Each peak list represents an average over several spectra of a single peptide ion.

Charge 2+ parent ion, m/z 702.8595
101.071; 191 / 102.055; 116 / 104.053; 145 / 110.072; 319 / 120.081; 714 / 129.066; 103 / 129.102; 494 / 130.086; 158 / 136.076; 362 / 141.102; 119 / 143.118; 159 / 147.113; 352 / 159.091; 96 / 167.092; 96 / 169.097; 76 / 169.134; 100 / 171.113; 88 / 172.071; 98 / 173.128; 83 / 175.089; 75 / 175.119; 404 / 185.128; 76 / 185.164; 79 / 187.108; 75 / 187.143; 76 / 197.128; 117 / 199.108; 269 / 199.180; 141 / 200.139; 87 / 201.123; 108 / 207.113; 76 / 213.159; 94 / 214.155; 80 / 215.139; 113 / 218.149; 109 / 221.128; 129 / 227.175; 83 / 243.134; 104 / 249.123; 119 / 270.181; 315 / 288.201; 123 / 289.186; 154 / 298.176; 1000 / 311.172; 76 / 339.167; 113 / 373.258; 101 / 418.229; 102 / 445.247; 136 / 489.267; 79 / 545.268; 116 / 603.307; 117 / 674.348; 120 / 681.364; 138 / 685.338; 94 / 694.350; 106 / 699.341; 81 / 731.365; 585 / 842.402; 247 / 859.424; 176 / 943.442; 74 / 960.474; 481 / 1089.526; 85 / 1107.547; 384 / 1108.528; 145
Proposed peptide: [Formyl]-VAVFTQGANAEAAK
Probability: 99%
Modified residues: formylation on the N-terminus
Chemical formula: C61H97N17O21
Intensity explained: 64%
Species: Escherichia coli
Assigned peaks:
101.071: imm. Q
102.055: imm. E
120.081: imm. F
129.066: internal-GA
129.102: y1-18
130.086: y1-17
147.113: y1
171.113: a2
199.108: b2
200.139: y2-18
201.123: y2-17
218.149: y2
221.128: internal-FT-28
249.123: internal-FT
270.181: a3
289.186: y3
298.176: b3
418.229: y4
445.247: b4
489.267: y5
545.268: y11-18^2
603.307: y6
674.348: b6
694.350: p-17^2
731.365: b7
842.402: y9-17
859.424: y9
943.442: y10-17
960.474: y10
1089.526: y11-18
1107.547: y11

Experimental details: The biological source of the sample is Escherichia coli. Fragmentation was carried out by HCD.